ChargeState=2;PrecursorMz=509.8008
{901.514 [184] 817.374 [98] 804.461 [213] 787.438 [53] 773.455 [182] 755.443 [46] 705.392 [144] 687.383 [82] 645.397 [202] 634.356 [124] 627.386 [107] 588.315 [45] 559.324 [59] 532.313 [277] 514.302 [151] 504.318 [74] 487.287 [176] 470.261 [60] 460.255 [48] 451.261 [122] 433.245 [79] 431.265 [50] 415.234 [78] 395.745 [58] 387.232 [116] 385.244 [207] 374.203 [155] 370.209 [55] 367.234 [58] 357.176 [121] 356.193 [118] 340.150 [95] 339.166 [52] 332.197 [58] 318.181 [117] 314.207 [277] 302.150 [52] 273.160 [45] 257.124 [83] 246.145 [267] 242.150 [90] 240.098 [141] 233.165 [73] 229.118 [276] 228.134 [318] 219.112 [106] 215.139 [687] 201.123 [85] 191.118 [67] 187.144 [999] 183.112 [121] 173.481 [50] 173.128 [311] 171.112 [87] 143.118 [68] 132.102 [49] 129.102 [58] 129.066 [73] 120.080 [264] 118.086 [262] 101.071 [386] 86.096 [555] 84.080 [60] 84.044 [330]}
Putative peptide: TLVAFLQQV
Confidence: 0.99
Formula: C48H79N11O13
Calculated mass: 1017.5859 Da
Error: +1.1 ppm
Intensity explained: 80%
Bond coverage: 7 of 8
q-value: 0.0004
Assignments: 118.09 is y(1)+; 246.15 is y(2)+; 374.20 is y(3)+; 487.29 is y(4)+; 634.36 is y(5)+; 705.39 is y(6)+; 804.46 is y(7)+; 215.14 is b(2)+; 314.21 is b(3)+; 385.24 is b(4)+; 532.31 is b(5)+; 645.40 is b(6)+; 773.46 is b(7)+; 901.51 is b(8)+; 228.13 is y(2)-H2O+; 229.12 is y(2)-NH3+; 356.19 is y(3)-H2O+; 357.18 is y(3)-NH3+; 470.26 is y(4)-NH3+; 787.44 is y(7)-NH3+; 367.23 is b(4)-H2O+; 514.30 is b(5)-H2O+; 627.39 is b(6)-H2O+; 755.44 is b(7)-H2O+; 187.14 is a(2)+; 504.32 is a(5)+; 143.12 is VA-CO internal; 171.11 is VA internal; 191.12 is AF-CO internal; 219.11 is AF internal; 242.15 is LQ internal; 257.12 is QQ internal; 318.18 is VAF internal; 332.20 is AFL internal; 370.21 is LQQ internal; 431.27 is LVAF internal; 460.26 is AFLQ internal; 84.04 is Q-NH3 immonium; 86.10 is L/I immonium; 101.07 is Q immonium; 120.08 is F immonium

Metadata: Sample from Homo sapiens. Sample details: run type: fraction series; strain: SK-N-MC expressing HLA-A*02:01; material: cells; health: Ewing sarcoma; treatment: interferon gamma; dose: 100 IU/mL; time: 24 h; extract: HLA class I peptides (bb7.2 immunoprecipitation); fraction: 7. No protease step here; the peptides were measured undigested. Spectra from Orbitrap Fusion, fragmentation method HCD.